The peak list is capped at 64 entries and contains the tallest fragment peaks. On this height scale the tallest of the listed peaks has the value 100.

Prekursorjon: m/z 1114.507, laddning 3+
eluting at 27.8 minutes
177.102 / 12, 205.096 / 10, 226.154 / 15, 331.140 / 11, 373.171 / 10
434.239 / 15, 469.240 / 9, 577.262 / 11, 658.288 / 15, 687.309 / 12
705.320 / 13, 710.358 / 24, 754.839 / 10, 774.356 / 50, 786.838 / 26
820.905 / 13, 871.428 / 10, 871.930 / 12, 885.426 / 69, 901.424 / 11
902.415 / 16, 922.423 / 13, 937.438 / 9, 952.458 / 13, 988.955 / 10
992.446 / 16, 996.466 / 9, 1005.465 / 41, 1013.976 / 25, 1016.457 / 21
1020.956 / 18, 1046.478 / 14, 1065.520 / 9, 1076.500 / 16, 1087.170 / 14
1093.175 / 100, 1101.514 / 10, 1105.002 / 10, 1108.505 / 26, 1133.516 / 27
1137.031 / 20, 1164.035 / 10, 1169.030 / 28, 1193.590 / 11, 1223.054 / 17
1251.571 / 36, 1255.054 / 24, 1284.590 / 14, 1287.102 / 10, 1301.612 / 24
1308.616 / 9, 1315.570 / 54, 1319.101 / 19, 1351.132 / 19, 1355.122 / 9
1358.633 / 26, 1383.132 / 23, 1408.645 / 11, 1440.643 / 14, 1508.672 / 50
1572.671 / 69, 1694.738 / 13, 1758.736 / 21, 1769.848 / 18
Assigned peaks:
1093.175,precursor-64^3
885.426,b20^2
1572.671,y16
1315.570,y13
774.356,y7
1508.672,y16-64
1005.465,b11
1251.571,y13-64
1169.030,y25^2
1133.516,b13
1108.505,precursor-18^3
1358.633,b16
786.838,y16^2
1013.976,b23^2
1301.612,b15
1255.054,y27^2
710.358,y7-64
1383.132,y30^2
1016.457,y10
1758.736,y18
1137.031,y25-64^2
1351.132,y30-64^2
1319.101,y28^2
1020.956,y21^2
1769.848,b20
1223.054,y27-64^2
902.415,y9
992.446,y20^2
1076.500,b12
658.288,y13^2
226.154,int. PK
1284.590,b29^2
1046.478,y34^3
1440.643,y31^2
1694.738,y18-64
705.320,b8
820.905,b19^2
952.458,y10-64
687.309,b8-18
177.102,a2
577.262,b6
1408.645,y31-64^2
331.140,b4-18
373.171,int. SGLD
205.096,b2
754.839,y16-64^2
1287.102,y28-64^2
1105.002,y23^2
988.955,y21-64^2
Possible sequences: {"GFSGLDGAKGDAGPAGPKGEP[+15.9949]GSP[+15.9949]GENGAP[+15.9949]GQM[+15.9949]GPR": "25%", "GFSGLDGAKGDAGPAGPKGEP[+15.9949]GSP[+15.9949]GENGAP[+15.9949]GQMGP[+15.9949]R": "10%"}
These differ only in where the modification sits.

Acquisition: The material is from Homo sapiens. The peptides result from digestion with trypsin. The fragmentation method was HCD, and the measurements were made on Orbitrap Fusion Lumos.